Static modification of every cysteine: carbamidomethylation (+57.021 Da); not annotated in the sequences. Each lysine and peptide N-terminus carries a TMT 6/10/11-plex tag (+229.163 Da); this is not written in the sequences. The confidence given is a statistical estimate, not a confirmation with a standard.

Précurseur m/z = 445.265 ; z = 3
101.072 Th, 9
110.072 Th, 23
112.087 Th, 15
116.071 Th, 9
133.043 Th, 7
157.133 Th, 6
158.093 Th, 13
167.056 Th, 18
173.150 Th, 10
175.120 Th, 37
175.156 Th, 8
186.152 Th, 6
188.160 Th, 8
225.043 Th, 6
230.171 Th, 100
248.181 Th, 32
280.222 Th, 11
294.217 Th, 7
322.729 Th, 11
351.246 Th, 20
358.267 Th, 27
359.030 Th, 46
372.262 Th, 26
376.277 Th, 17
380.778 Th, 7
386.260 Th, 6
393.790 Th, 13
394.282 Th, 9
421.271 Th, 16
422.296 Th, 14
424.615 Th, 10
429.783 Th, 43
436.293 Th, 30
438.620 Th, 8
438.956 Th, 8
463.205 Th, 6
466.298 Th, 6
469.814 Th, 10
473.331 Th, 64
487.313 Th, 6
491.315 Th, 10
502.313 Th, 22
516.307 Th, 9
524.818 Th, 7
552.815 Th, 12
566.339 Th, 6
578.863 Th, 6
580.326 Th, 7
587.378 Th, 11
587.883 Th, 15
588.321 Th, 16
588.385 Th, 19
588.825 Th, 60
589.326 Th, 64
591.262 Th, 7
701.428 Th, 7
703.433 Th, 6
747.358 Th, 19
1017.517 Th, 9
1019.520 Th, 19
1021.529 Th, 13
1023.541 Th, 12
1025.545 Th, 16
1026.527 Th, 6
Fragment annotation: 175.12 -> y1 +R; 463.21 -> y3 +CQ; 591.26 -> y4 +Q; 747.36 -> y6 +GV; 294.22 -> b1^2 +K; 322.73 -> b2^2 +G; 372.26 -> b3^2 +V; 436.29 -> b4^2 +Q; 516.31 -> b5^2 +C; 580.33 -> b6^2 +Q; 158.09 -> y1-NH3; 101.07 -> imm Q; 112.09 -> imm R-NH3; 133.04 -> imm C(cam); 230.17 -> whole tag
Suggested sequence: KGVQCQR
Match confidence: 99%
Mods: only the fixed ones
Formula: C50[13C]8H102N16[15N]2O15S
Monoisotopic mass: 1332.7702 Da
Intensity explained: 27%
Bond coverage: 6 of 6
Observed mass: 1332.773 Da
Order not fixed by the main ion series: none

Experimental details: Material from Homo sapiens was analysed. Experimental condition: run type: fraction series; material: synovial tissue; mixed groups: rheumatoid arthritis pools and osteoarthritis pools; extract: high pH reversed-phase peptide fraction. The digesting enzyme was trypsin. Acquisition: HCD on Q Exactive.